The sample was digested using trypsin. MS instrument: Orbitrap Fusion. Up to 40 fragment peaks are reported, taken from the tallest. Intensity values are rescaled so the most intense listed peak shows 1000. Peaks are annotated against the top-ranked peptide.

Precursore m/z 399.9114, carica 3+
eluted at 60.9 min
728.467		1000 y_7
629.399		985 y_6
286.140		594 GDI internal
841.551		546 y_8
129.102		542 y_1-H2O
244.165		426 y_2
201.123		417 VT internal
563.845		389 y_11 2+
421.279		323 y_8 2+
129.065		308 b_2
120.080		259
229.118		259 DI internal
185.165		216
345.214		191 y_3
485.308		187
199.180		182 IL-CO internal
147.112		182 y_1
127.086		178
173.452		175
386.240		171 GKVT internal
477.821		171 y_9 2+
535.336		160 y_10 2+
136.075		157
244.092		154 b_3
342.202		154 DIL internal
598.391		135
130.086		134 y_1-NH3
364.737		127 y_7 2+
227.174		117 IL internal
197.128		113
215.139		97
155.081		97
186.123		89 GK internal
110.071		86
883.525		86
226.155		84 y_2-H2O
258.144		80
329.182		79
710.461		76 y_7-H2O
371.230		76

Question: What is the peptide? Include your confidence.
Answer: {"AGDILVGKVTPK": "very high, 99%"}